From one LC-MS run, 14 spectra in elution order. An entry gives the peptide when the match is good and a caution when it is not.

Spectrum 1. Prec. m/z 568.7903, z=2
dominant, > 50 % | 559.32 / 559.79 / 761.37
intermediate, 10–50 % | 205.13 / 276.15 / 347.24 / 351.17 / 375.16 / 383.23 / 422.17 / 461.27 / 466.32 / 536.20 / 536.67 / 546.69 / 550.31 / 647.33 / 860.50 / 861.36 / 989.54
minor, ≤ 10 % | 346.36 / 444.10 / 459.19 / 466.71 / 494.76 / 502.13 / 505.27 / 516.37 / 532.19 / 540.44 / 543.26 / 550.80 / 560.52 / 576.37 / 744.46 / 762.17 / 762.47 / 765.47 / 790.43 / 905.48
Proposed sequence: FGAVNADDAKK via the M+1 peak, probability 99%
Assigned peaks: {"205.13": "b_2", "276.15": "b_3", "346.36": "y_3", "347.24": "a_4", "375.16": "b_4", "461.27": "y_4", "466.32": "y_9^2+", "494.76": "y_10^2+", "543.26": "b_6-NH3", "559.32": "parent-H2O^2+", "576.37": "y_5", "647.33": "y_6", "761.37": "y_7", "790.43": "b_8", "860.50": "y_8", "989.54": "b_10"}

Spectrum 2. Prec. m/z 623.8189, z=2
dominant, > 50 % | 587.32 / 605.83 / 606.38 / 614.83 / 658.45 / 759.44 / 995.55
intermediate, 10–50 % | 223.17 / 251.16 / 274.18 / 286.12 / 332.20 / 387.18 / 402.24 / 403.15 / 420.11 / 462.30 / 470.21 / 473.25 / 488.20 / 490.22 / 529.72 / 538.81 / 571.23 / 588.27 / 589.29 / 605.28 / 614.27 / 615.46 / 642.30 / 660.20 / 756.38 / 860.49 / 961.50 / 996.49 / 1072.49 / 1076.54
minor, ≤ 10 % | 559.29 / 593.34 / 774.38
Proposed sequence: VADTTTANAQVR, probability 99%
Assigned peaks: {"274.18": "y_2", "286.12": "b_3", "387.18": "b_4", "402.24": "y_3", "470.21": "b_5-H2O", "473.25": "y_4", "488.20": "b_5", "529.72": "y_10-H2O^2+", "538.81": "y_10^2+", "571.23": "b_6-H2O", "587.32": "y_5", "588.27": "y_5 M+1", "589.29": "b_6", "614.83": "parent-H2O^2+", "642.30": "b_7-H2O", "658.45": "y_6", "660.20": "b_7", "756.38": "b_8-H2O", "759.44": "y_7", "774.38": "b_8", "860.49": "y_8", "961.50": "y_9", "1072.49": "b_11", "1076.54": "y_10"}

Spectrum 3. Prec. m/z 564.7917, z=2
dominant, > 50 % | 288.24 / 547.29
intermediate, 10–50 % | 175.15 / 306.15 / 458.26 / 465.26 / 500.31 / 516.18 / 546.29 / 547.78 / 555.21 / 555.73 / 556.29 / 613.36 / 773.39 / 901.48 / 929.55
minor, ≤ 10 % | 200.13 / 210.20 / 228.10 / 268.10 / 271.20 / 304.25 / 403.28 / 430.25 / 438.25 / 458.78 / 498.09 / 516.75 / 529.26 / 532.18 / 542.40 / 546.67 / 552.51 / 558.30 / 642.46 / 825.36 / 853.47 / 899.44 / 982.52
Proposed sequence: [Formyl]-KAQC[Carbamidomethyl]PIVER, probability 40%
Assigned peaks: {"175.15": "y_1", "200.13": "a_2", "210.20": "b_2-H2O", "228.10": "b_2", "304.25": "y_2", "403.28": "y_3", "498.09": "b_4-H2O", "516.18": "b_4", "555.73": "parent-H2O^2+", "613.36": "y_5", "773.39": "y_6", "825.36": "b_7", "901.48": "y_7"}

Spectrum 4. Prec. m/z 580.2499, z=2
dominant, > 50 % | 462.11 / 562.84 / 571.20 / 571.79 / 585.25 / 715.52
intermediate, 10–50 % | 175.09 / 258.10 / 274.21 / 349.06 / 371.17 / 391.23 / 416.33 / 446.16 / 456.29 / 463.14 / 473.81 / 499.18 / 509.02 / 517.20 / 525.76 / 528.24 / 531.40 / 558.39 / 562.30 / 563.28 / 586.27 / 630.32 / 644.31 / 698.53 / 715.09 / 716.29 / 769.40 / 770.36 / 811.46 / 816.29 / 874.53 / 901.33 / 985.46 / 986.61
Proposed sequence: [Formyl]-C[Carbamidomethyl]C[Carbamidomethyl]LIGHSER, probability 90%
Assigned peaks: {"175.09": "y_1", "349.06": "b_2", "391.23": "y_3", "462.11": "b_3", "463.14": "b_3 M+1", "528.24": "y_4", "571.20": "parent-H2O^2+", "585.25": "y_5", "586.27": "y_5 M+1", "698.53": "y_6", "769.40": "b_6", "811.46": "y_7", "985.46": "b_8"}

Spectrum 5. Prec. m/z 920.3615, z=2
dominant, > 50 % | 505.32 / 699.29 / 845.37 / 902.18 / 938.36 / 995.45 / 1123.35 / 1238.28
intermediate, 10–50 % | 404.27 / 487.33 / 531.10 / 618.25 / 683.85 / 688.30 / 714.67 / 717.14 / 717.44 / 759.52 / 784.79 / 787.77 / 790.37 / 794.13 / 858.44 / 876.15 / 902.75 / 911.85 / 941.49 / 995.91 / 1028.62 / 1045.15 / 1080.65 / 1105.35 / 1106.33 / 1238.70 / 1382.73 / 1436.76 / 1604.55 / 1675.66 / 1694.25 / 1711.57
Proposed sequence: C[Pyro-carbamidomethyl]ASGDKDQGGSC[Carbamidomethyl]ETWAK, probability 70%
Assigned peaks: {"404.27": "y_3", "487.33": "y_4-H2O", "505.32": "y_4", "683.85": "y_12^2+", "699.29": "b_7-H2O", "717.14": "b_7", "794.13": "y_6", "845.37": "b_8", "902.18": "b_9", "911.85": "parent-H2O^2+", "938.36": "y_8", "941.49": "b_10-H2O", "995.45": "y_9", "1105.35": "y_10-H2O", "1123.35": "y_10", "1238.28": "y_11", "1436.76": "b_14", "1604.55": "b_15-H2O", "1675.66": "b_16-H2O"}

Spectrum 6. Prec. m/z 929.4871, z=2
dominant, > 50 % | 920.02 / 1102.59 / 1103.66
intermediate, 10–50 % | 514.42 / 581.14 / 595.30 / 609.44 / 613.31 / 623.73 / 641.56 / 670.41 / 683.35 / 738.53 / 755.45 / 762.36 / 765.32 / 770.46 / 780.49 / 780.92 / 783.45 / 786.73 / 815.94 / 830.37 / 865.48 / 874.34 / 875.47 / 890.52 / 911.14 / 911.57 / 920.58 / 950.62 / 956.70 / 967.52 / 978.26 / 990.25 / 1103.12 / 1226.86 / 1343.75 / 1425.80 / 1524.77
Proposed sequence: LLTGELQPDKGSGEVWK via the M+1 peak, probability 99%
Assigned peaks: {"514.42": "b_5", "609.44": "b_6-H2O", "738.53": "b_7-NH3", "755.45": "b_7", "762.36": "y_7", "765.32": "y_14^2+", "815.94": "y_15^2+", "890.52": "y_8", "920.02": "parent-H2O^2+", "967.52": "b_9", "1102.59": "y_10", "1343.75": "y_12", "1425.80": "b_14", "1524.77": "b_15"}

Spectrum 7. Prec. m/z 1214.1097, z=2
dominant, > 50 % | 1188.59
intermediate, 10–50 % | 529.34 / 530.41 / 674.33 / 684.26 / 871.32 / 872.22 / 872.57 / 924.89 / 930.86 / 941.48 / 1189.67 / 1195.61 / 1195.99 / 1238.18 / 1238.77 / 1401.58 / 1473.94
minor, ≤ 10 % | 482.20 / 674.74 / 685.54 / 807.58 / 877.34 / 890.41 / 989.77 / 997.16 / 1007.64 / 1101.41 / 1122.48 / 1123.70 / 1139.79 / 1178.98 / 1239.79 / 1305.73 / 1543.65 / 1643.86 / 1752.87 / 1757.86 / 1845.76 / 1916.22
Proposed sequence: VPTVDGDVELNVPMGTQPSTTIR via the M+1 peak, probability 90%
Assigned peaks: {"674.33": "y_6", "684.26": "b_7", "1007.64": "b_10-H2O", "1122.48": "b_11-NH3", "1188.59": "y_11", "1189.67": "y_11 M+1", "1238.77": "b_12", "1239.79": "b_12 M+1", "1401.58": "y_13", "1643.86": "y_15", "1752.87": "b_17"}

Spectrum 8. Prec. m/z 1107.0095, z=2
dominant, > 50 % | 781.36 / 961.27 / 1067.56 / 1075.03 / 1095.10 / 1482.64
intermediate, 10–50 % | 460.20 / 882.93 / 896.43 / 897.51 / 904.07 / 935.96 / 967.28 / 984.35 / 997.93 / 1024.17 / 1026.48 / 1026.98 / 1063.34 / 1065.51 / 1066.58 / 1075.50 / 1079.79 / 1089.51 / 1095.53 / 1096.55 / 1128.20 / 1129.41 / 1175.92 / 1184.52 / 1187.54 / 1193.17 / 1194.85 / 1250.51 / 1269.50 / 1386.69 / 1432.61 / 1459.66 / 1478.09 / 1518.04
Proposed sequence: GGLDFLKDDENIN[Deamidated]SQPFM[Oxidation]R, probability 60%
Assigned peaks: {"781.36": "y_6", "896.43": "y_7", "897.51": "y_7 M+1", "935.96": "y_15^2+", "1187.54": "b_11-NH3", "1432.61": "b_13", "1482.64": "y_12"}

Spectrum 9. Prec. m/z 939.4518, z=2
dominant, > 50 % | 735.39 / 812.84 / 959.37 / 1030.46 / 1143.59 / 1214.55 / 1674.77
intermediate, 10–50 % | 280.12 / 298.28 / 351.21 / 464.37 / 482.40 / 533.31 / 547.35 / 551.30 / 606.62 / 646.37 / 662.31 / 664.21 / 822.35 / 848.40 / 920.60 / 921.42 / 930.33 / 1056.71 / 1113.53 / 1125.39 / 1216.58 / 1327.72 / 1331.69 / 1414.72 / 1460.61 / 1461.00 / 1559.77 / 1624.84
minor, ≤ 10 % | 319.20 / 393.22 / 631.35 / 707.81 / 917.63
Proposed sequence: [Formyl]-GPAPLSLALAHC[Carbamidomethyl]DEVDGK, probability 90%
Assigned peaks: {"319.20": "y_3", "351.21": "b_4", "464.37": "b_5", "533.31": "b_6-H2O", "547.35": "y_5", "551.30": "b_6", "646.37": "b_7-H2O", "662.31": "y_6", "664.21": "y_12^2+ or b_7", "707.81": "y_13^2+", "735.39": "b_8", "812.84": "y_15^2+", "822.35": "y_7", "848.40": "b_9 or y_16^2+", "930.33": "parent-H2O^2+", "959.37": "y_8", "1030.46": "y_9", "1056.71": "b_11", "1143.59": "y_10", "1214.55": "y_11", "1216.58": "b_12", "1327.72": "y_12", "1331.69": "b_13", "1414.72": "y_13", "1460.61": "b_14", "1559.77": "b_15", "1624.84": "y_15", "1674.77": "b_16"}

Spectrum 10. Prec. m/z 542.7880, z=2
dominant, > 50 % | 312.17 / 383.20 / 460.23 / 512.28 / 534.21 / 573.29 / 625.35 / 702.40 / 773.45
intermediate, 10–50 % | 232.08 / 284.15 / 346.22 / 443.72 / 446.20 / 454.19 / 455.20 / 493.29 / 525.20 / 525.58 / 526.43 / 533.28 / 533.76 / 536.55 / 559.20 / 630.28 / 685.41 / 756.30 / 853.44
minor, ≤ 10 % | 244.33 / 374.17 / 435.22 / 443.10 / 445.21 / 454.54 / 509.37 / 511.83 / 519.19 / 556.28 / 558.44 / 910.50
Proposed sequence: [Formyl]-GLLAEINNGR, probability 75%; [Formyl]-GLIAELNNGR, probability 15%
Mass alone cannot separate the I and L versions.
Assigned peaks, assuming the first: {"232.08": "y_2", "284.15": "a_3", "312.17": "b_3", "346.22": "y_3", "383.20": "b_4", "443.10": "y_4-NH3", "443.72": "y_8^2+", "460.23": "y_4", "512.28": "b_5", "534.21": "parent-H2O^2+", "556.28": "y_5-NH3", "573.29": "y_5", "625.35": "b_6", "685.41": "y_6-NH3", "702.40": "y_6", "756.30": "y_7-NH3", "773.45": "y_7", "853.44": "b_8", "910.50": "b_9"}

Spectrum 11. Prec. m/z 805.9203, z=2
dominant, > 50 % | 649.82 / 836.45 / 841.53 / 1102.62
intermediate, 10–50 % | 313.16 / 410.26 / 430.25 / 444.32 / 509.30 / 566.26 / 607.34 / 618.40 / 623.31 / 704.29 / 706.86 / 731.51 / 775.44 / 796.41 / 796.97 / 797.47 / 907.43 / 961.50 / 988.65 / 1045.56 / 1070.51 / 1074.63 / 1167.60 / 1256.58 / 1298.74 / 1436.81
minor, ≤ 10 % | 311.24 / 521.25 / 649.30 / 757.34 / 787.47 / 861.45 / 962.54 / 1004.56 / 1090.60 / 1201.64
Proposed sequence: [Formyl]-GINPVGGFPHYGLVR, probability 90%
Assigned peaks: {"313.16": "b_3", "410.26": "b_4", "444.32": "y_4", "509.30": "b_5", "566.26": "b_6", "607.34": "y_5", "623.31": "b_7", "649.82": "y_12^2+", "706.86": "y_13^2+", "796.97": "parent-H2O^2+", "841.53": "y_7", "988.65": "y_8", "1004.56": "b_10", "1045.56": "y_9", "1102.62": "y_10", "1167.60": "b_11", "1201.64": "y_11", "1298.74": "y_12", "1436.81": "b_14"}

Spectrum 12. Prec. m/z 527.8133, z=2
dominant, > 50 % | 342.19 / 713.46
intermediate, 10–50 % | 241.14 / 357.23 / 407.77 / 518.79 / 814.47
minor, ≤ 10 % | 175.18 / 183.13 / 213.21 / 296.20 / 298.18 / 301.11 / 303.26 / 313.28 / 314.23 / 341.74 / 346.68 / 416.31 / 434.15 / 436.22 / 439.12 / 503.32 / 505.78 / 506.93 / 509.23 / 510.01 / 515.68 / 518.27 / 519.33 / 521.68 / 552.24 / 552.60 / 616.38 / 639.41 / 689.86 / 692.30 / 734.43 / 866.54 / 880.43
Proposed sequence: [Formyl]-LVTPISLQR, probability 90%
Assigned peaks: {"175.18": "y_1", "213.21": "a_2", "241.14": "b_2", "303.26": "y_2", "314.23": "a_3", "342.19": "b_3", "357.23": "y_6^2+", "407.77": "y_7^2+", "416.31": "y_3", "439.12": "b_4", "503.32": "y_4", "518.79": "parent-H2O^2+", "552.24": "b_5", "616.38": "y_5", "639.41": "b_6", "713.46": "y_6", "734.43": "b_7-H2O", "814.47": "y_7"}

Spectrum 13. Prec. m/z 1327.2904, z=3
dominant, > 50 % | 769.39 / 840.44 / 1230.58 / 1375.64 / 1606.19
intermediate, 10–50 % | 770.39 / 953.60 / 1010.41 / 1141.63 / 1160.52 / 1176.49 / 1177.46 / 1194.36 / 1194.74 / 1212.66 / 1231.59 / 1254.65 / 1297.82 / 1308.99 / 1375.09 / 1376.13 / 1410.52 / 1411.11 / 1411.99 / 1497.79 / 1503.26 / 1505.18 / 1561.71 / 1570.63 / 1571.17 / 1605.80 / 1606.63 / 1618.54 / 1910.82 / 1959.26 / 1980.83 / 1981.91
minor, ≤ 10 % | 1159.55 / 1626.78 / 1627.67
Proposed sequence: DADVTGSVDDAIAPPEAEVKDADVTGSVDDAIAPPEAEVK via the M+1 peak, probability 60%
Assigned peaks: {"769.39": "y_7", "770.39": "y_7 M+1", "840.44": "y_8", "953.60": "y_9", "1141.63": "b_23^2+", "1159.55": "b_12", "1212.66": "b_13-H2O", "1230.58": "b_13", "1231.59": "b_13 M+1", "1254.65": "y_12", "1375.64": "y_27^2+", "1411.11": "y_28^2+", "1497.79": "y_15", "1561.71": "b_32-NH3^2+ or b_32-H2O^2+", "1570.63": "b_32^2+", "1606.19": "b_33^2+", "1980.83": "b_20", "1981.91": "b_20 M+1"}

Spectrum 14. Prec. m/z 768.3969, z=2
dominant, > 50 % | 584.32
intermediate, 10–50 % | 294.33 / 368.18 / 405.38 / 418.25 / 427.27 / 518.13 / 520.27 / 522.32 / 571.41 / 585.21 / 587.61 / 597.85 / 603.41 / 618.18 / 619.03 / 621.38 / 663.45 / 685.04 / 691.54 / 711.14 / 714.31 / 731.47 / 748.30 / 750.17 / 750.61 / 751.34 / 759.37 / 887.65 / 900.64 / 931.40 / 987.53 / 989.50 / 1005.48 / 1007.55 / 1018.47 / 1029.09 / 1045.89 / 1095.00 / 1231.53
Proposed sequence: [Formyl]-GTFAIADTLAELTGK, probability 85%
Assigned peaks: {"405.38": "b_4", "418.25": "y_4", "518.13": "b_5", "571.41": "b_6-H2O", "618.18": "y_6", "714.31": "y_7-NH3", "731.47": "y_7", "759.37": "parent-H2O^2+", "989.50": "b_10", "1018.47": "y_10", "1231.53": "b_12"}

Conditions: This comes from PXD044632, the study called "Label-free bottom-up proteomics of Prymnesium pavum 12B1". The sample was sourced from Prymnesium parvum. Experimental condition: strain: 12B1; material: lyophilized cell pellet; extract: tryptic peptides (urea/SDS lysate). Protease used: trypsin. These are CID spectra acquired on Orbitrap Fusion. Fragment tolerance: 0.5 m/z.